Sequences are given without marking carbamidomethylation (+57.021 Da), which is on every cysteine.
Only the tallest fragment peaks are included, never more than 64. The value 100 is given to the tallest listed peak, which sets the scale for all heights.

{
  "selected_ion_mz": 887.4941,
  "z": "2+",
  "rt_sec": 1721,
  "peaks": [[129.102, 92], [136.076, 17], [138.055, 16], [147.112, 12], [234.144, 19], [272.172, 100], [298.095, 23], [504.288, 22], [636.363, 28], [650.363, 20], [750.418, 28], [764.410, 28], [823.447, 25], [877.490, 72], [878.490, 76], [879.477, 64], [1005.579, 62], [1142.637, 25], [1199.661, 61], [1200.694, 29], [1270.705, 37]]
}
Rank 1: KFLDAGHKLNFAVASR, probability 0.99
Modifications: none
Chemical formula: C81H128N24O21
Monoisotopic mass: 1772.9686 Da
Bonds covered: 8 of 15
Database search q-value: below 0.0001
Source protein: Protein disulfide-isomerase A3 (Pdia3, P27773)
Observed mass: 1772.974 Da
Matched peaks:
mz,ion
650.363,y6
764.410,y7 +N
877.490,y8 +L
1005.579,y9 +K
1142.637,y10 +H
1199.661,y11 +G
1270.705,y12 +A
823.447,y15^2+ +FLD
504.288,b4
879.477,b8-H2O
878.490,parent-H2O^2+

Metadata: organism=Mus musculus. EVs isolated from conditioned media of GAN-KP cells; proteins analysed by LC-MS/MS on a Q Exactive and searched against SwissProt Mus musculus. Digest: trypsin. MS/MS acquired on Q Exactive.